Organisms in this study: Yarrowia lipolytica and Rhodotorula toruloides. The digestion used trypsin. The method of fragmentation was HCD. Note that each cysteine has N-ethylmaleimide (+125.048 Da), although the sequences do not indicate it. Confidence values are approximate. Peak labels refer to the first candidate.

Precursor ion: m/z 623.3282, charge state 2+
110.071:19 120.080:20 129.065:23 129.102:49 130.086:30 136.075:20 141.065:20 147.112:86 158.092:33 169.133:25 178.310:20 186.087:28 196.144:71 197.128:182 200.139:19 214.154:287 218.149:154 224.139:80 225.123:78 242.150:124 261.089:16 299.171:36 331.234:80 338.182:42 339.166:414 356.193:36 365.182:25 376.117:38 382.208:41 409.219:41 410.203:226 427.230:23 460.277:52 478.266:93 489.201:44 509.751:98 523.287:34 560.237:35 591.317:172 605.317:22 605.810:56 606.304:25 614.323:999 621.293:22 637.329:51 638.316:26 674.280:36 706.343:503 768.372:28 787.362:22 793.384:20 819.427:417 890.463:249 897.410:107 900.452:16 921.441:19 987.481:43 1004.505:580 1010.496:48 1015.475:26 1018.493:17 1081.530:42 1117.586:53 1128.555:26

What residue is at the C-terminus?
The residue is lysine (K).

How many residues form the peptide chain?
The peptide is 11 residues long.

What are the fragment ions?
y1 147.112
y2 218.149
y3 331.234
y4 460.277
y5 591.317
y6 706.343
y7 819.427
y8 890.463
y9 1004.505
y10 1117.586
b2 242.150
b3 356.193
b4 427.230
y1-H2O 129.102
y1-NH3 130.086
y2-H2O 200.139
y9-NH3 987.481
b2-H2O 224.139
b2-NH3 225.123
b3-H2O 338.182
b3-NH3 339.166
b4-H2O 409.219
b4-NH3 410.203
b5-NH3 523.287
b6-H2O 637.329
b6-NH3 638.316
b7-H2O 768.372
b8-H2O 897.410
b9-H2O 1010.496
b10-H2O 1081.530
a2 214.154
parent-H2O(2+) 614.323
int NA-CO 158.092
int NA 186.087
int ME 261.089
int LNA 299.171
int DME 376.117
int LDME 489.201

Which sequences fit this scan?
QLNALDMEIAK (99%)

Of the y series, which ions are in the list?
y1, y2, y3, y4, y5, y6, y7, y8, y9 and y10.